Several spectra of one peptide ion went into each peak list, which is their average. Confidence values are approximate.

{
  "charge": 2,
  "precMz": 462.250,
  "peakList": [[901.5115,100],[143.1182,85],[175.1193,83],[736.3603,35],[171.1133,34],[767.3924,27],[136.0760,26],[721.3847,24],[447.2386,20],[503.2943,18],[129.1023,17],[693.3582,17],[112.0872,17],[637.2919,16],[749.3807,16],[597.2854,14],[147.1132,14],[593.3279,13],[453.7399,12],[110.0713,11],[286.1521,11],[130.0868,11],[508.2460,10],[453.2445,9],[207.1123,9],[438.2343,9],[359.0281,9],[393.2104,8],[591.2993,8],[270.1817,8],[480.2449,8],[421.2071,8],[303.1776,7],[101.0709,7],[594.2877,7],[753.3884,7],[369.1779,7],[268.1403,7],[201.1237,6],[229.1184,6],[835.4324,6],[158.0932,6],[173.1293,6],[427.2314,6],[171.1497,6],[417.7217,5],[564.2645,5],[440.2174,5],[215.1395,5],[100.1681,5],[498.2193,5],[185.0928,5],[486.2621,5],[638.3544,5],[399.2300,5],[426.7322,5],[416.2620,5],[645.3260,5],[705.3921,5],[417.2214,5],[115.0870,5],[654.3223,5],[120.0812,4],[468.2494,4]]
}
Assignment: AVVESIQR with a sodium ion in place of a proton (+21.982 Da); the site is not settled
ID confidence: very high
Source protein: Small ribosomal subunit protein uS8 (rpsH, P0A7W7)
Labelled peaks: {"101.0709": "immonium Q", "112.0872": "immonium R-NH3", "143.1182": "a2", "158.0932": "y1-NH3", "171.1133": "b2", "173.1293": "SI-CO internal", "175.1193": "y1", "201.1237": "SI internal", "270.1817": "b3", "286.1521": "y2-NH3", "303.1776": "y2", "393.2104": "a4", "416.2620": "y3", "421.2071": "b4", "426.7322": "y7(2+)", "453.2445": "parent-H2O(2+)", "453.7399": "parent-NH3(2+)", "503.2943": "y4", "637.2919": "y5-NH3", "654.3223": "y5", "721.3847": "a7", "736.3603": "y6-NH3", "749.3807": "b7", "753.3884": "y6", "835.4324": "y7-NH3"}

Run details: The sample material stems from Escherichia coli. Method used for fragmentation: HCD.